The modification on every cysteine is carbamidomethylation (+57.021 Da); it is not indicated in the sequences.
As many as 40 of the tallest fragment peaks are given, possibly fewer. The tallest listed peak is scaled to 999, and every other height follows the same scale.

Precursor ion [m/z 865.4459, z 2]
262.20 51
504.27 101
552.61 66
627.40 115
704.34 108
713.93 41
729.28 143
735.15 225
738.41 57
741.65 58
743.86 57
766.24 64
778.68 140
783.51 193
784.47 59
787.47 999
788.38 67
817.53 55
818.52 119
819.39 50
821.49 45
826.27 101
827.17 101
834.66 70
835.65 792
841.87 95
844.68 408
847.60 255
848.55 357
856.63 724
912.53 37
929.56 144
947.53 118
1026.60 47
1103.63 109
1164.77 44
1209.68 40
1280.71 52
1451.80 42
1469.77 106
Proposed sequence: VRQ[Deamidated]LERENAELESR
Confidence: 85%
Molecular formula: C70H120N24O27
Calculated monoisotopic mass: 1728.8755 Da
Precursor mass error: +1.0 ppm
Matched intensity: 39%
Bonds covered: 7 of 13
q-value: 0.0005
Observed mass: 1728.877 Da
Peaks accounted for: y2 at 262.20, y4 at 504.27, y6 at 704.34, y7 at 818.52, y8 at 947.53, y9 at 1103.63, y9^2 at 552.61, b5 at 627.40, b6 at 783.51, b7 at 912.53, b8 at 1026.60, b12^2 at 735.15, b13^2 at 778.68, y8-18 at 929.56, b10-17 at 1209.68, b12-17 at 1451.80, precursor-18^2 at 856.63, b6 M+1 at 784.47, y7 M+1 at 819.39

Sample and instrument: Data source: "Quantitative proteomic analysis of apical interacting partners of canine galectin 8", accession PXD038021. The sample material stems from Canis lupus familiaris. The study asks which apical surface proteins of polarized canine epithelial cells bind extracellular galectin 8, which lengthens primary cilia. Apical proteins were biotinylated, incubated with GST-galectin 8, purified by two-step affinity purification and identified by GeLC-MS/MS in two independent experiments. Sample details: treatment: GST-galectin 8 pull-down; extract: apical biotinylation and two-step affinity purification. Protease used: trypsin. Acquisition details: instrument LTQ Orbitrap Elite, fragmentation CID. Expect fragment mass errors of up to 0.5 m/z.